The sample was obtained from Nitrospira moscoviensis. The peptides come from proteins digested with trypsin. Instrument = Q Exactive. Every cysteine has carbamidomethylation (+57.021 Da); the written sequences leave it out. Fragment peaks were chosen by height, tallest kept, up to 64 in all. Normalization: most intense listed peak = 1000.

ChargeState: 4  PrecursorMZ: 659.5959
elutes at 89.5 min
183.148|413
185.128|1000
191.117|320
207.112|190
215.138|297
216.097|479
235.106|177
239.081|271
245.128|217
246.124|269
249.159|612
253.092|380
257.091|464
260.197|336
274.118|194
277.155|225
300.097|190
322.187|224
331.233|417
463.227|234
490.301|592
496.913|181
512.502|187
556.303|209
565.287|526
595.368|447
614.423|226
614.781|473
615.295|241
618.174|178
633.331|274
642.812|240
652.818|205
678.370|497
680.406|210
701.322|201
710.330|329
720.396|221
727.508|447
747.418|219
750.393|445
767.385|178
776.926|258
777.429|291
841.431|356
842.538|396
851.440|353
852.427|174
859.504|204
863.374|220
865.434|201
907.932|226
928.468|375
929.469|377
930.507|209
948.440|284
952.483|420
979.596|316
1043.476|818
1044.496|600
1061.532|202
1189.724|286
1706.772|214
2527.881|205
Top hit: IAFSGCLHDCALTPIHDIGLLALK
Chance of being right: 90%
Mods: only the fixed ones
Calculated mass: 2634.3662 Da
Precursor mass error: -4.4 ppm
Share of listed intensity explained: 26%
Cleavages seen: 9 of 23
Source protein: Putative Sulfite reductase, contains SirA-like domain (NITMOv2_0334, A0A0K2G838)
Location: 179-202
Taxon: Nitrospira moscoviensis
Observed mass: 2634.354 Da
What each peak is: 185.128 [b2] | 260.197 [y2] | 331.233 [y3] | 463.227 [PIHD internal] | 490.301 [y9 2+] | 595.368 [y11 2+] | 614.423 [y6] | 633.331 [PIHDIG internal] | 727.508 [y7] | 841.431 [y23 3+] | 842.538 [y8] | 979.596 [y9] | 1189.724 [y11]